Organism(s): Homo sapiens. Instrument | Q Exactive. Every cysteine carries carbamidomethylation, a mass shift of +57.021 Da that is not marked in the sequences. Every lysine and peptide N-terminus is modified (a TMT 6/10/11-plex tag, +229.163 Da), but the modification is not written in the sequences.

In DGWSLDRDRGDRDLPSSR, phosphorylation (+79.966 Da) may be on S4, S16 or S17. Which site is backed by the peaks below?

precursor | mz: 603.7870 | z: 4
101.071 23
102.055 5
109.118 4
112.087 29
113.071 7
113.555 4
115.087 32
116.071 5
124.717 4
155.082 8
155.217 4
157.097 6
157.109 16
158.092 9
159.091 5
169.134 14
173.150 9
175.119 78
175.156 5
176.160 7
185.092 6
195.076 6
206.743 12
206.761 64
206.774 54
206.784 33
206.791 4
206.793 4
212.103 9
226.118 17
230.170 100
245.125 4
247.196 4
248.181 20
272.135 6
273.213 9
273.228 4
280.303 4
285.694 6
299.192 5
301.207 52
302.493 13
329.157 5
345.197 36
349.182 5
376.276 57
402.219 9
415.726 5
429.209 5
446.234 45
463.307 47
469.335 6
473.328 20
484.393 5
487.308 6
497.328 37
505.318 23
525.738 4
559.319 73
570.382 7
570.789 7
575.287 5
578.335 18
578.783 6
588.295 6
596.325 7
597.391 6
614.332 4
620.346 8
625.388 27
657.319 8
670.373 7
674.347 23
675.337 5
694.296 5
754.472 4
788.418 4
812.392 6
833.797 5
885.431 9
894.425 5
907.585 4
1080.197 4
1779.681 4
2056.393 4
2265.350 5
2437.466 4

A fit to y4 at 446.234, y5 at 559.319 and y6 at 674.347 is obtained with S4 and not with S16. Take y4 at 446.234, y5 at 559.319 and y6 at 674.347: this evidence fits S4 and not S17. The modified residue is S4: DGWS[Phospho]LDRDRGDRDLPSSR.

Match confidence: 99%
Fragment annotation: tag ion at 230.170, y1 at 175.119, y5 at 559.319, y4 at 446.234, b1 at 345.197, Imm-R-17 at 112.087, y6 at 674.347, y1-18 at 157.109, b6-98 at 885.431, y1-17 at 158.092, b2 at 402.219, b4-98 at 657.319, b3 at 588.295, b8-98(2+) at 578.783, Imm-W at 159.091, y7(2+) at 415.726, y3 at 349.182, int(DRG) at 329.157, y4-17 at 429.209, y2-17 at 245.125